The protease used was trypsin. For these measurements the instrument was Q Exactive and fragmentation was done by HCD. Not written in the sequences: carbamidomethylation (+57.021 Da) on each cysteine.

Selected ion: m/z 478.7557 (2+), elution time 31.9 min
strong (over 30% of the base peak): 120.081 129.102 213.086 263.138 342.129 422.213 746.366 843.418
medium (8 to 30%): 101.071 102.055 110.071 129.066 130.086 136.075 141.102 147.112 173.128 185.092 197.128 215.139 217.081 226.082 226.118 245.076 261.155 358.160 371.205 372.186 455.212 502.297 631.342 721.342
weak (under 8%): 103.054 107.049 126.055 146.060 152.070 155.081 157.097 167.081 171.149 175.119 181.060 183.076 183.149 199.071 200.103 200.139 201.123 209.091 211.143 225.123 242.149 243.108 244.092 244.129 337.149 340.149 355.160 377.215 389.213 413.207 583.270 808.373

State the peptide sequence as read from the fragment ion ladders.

For the precursor at m/z 478.7557 in charge state 2+, the neutral mass is 955.497 Da.

y series, read from the C-terminus, beginning at water plus a proton (19.018):
y1 147.112: +128.094 = K
y2 261.155: +114.043 = N
y3 389.213: +128.058 = Q
y4 502.297: +113.084 = L/I
y5 631.342: +129.045 = E
y6 746.366: +115.024 = D
y7 843.418: +97.052 = P
Step from the final y ion to the whole peptide (MH+): 113.09 = L/I

b series read N-terminus first; origin at a proton (1.007):
b2 211.143: +210.136 = maybe L/I + P; order not shown
b4 455.212: +244.069 = maybe D + E, or M(+15.99) + P; order not shown

The sequence assigned to this spectrum is IPDELQNK, and its computed mass is 955.497 Da. The masses do not tell L from I, so that choice is not read from the ladders.

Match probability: 0.99
Peak labels:
422.213  y7(2+)
129.102  y1-H2O
843.418  y7
746.366  y6
342.129  internal PDE
261.155  y2
130.086  y1-NH3
147.112  y1
455.212  b4
101.071  Imm-Q
372.186  y3-NH3
502.297  y4
631.342  y5
102.055  Imm-E
371.205  y3-H2O
358.160  internal DEL
244.129  y2-NH3
211.143  b2
389.213  y3
413.207  y7-H2O(2+)
583.270  internal PDELQ
183.149  a2
340.149  internal DEL-H2O